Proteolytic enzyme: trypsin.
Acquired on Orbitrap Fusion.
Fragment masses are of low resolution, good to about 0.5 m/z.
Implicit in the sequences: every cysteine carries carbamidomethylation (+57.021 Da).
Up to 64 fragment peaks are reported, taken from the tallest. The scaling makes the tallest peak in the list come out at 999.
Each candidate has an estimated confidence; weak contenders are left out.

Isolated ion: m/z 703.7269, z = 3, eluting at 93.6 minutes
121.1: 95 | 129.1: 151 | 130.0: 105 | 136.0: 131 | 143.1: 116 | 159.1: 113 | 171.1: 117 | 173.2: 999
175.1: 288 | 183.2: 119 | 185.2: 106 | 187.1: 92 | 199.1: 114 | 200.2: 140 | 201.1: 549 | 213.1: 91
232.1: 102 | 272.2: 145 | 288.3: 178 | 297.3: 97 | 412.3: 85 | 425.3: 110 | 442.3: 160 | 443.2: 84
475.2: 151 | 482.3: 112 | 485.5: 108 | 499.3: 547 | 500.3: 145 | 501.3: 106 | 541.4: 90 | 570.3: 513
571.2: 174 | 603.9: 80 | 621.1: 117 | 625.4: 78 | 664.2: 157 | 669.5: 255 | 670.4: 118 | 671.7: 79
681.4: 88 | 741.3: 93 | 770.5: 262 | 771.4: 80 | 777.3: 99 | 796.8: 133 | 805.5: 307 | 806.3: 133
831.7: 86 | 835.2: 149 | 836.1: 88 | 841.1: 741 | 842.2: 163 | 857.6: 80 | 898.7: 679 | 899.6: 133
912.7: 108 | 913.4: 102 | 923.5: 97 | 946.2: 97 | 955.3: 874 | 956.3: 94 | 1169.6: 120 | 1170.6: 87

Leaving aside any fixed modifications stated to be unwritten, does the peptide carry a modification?
The answer is no.

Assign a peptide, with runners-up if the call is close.
SLLDAGLLRDDVATVAGPGLR (confidence 0.99)

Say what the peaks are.
175.1  y1 +R
288.3  y2 +L
442.3  y4 +PG
499.3  y5 +G
570.3  y6 +A
669.5  y7 +V
664.2  y13++
777.3  y15++ +LL
805.5  y16++ +G
841.1  y17++ +A
898.7  y18++ +D
955.3  y19++ +L
201.1  b2 +SL
1169.6  b11
425.3  y4-NH3
923.5  y10-NH3
183.2  b2-H2O
173.2  a2 or y3++
482.3  b5-H2O or y5-NH3
770.5  y8 or b15++
571.2  y6 isotope

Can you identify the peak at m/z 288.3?
The m/z 288.3 peak is y2, meaning the last 2 residues (LR), charge 1+.